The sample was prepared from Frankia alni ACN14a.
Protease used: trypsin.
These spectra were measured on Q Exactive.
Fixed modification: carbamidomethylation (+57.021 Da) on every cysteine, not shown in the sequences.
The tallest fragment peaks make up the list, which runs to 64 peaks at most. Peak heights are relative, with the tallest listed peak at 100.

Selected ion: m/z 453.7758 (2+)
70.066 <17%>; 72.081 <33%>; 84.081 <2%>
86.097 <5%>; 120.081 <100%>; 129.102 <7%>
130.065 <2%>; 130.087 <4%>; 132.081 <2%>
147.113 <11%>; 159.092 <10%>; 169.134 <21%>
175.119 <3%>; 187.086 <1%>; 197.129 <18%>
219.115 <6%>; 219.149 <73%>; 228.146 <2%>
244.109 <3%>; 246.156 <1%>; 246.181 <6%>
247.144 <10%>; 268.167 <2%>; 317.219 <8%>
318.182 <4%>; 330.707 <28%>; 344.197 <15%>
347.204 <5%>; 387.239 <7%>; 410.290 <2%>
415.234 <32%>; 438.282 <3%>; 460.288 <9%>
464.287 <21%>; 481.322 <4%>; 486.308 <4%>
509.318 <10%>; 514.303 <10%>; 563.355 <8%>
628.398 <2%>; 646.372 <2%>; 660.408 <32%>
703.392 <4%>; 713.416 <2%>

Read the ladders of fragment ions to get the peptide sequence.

A precursor at m/z 453.7758 with charge 2+ means a neutral mass of 905.537 Da.

With water plus a proton (19.018) as the starting point, the y ladder from the C-terminus reads:
y1 147.113: +128.095 = K
y2 246.181: +99.068 = V
y3 317.219: +71.038 = A
y4 464.287: +147.068 = F
y5 563.355: +99.068 = V
y6 660.408: +97.053 = P
From the final y ion to the whole peptide (MH+): 246.14 = tentatively F + V, order unknown

Reading the b ions from the N-terminus, with a proton (1.007) as the start:
b2 247.144: +246.137 = tentatively F + V, order unknown
b3 344.197: +97.053 = P

The steps fix [246.137]PVFAVK, where a mass stands for residues that they leave open.

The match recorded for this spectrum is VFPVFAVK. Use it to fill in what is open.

VF weighs 246.137, for the gap of 246.137.
The peptide's calculated mass is 905.537 Da.

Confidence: high
Peak labels: {"imm. P": 70.066, "imm. V": 72.081, "imm. K-NH3": 84.081, "imm. F": 120.081, "y1-H2O": 129.102, "y1-NH3": 130.087, "y1": 147.113, "int(PV-CO)": 169.134, "int(PV)": 197.129, "int(FA)": 219.115, "a2": 219.149, "y2": 246.181, "b2": 247.144, "y3": 317.219, "int(VFA)": 318.182, "y6(2+)": 330.707, "b3": 344.197, "int(PVFA)": 415.234, "y4": 464.287, "int(PVFAV)": 514.303, "y5": 563.355, "y6": 660.408}